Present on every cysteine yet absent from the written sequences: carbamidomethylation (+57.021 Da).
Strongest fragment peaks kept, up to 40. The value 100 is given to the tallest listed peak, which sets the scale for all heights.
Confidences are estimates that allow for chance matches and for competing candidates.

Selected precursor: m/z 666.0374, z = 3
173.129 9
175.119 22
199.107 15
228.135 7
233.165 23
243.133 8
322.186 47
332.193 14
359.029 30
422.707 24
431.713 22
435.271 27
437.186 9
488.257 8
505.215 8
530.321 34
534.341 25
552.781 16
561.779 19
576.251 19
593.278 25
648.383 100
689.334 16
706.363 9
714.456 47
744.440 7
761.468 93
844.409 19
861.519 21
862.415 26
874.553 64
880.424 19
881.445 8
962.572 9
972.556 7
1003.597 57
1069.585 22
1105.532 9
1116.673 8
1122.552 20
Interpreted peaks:
y1 +R	175.119
y2 +F	322.186
y3 +L	435.271
y4 +V	534.341
y5 +N	648.383
y6 +L	761.468
y7 +L	874.553
y8 +E	1003.597
y9 +L	1116.673
b5	593.278
b6 +L	706.363
b8 +SS	880.424
b10 +LE	1122.552
b10++	561.779
y6-NH3	744.440
b4-NH3	505.215
b5-NH3	576.251
b6-NH3	689.334
b8-H2O	862.415
b8-H2O++	431.713
b9-H2O++	488.257
b10-NH3	1105.532
b10-H2O++	552.781
int(LN)	228.135
int(LE)	243.133
Likeliest peptide: QHQQALSSLELLNVLFR
How sure: confident, 99%
Modifications: none; Molecular formula: C89H146N26O26; Calculated monoisotopic mass: 1995.0902 Da; Matched intensity: 70%

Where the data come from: Sample from Homo sapiens. Conditions of this sample: run type: fraction series; strain: Hep3B; material: cells; health: hepatocellular carcinoma; method: Q Exactive, data-dependent LC-MS/MS; fraction: fraction 20. Fragmentation: HCD.